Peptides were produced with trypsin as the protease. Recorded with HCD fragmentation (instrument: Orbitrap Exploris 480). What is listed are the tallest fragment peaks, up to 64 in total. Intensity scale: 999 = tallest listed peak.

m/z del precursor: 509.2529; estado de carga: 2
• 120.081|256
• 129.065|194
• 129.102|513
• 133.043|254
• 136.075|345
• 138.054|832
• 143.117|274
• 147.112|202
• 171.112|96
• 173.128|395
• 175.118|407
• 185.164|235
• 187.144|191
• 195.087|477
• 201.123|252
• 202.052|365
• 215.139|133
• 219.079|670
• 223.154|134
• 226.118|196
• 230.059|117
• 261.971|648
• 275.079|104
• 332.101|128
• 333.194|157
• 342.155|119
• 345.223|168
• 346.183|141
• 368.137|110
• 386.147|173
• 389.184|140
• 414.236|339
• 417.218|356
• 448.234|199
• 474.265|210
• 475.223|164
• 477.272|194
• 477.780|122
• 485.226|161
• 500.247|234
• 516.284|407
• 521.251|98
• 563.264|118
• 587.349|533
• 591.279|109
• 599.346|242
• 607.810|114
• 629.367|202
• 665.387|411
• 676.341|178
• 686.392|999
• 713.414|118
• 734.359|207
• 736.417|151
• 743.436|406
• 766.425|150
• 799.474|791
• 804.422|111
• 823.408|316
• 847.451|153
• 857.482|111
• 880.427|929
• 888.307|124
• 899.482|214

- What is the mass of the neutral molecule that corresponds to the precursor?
  The neutral mass is 1016.491 Da, from (m/z − 1.00728) × 2.

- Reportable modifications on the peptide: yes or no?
  Yes. Modification(s): carbamidomethylation on C6.

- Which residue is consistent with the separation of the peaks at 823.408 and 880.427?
  The peaks are 57.019 apart, matching glycine (G) with residue mass 57.021.

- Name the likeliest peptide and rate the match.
  HGFIDC(cam)IR
Confidence: confident

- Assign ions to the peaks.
  175.118	y1
448.234	y3
563.264	y4
676.341	y5
823.408	y6
880.427	y7
195.087	b2
342.155	b3
500.247	p-H2O²⁺
120.081	immonium F
133.043	immonium C(cam)

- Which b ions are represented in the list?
  b2 and b3.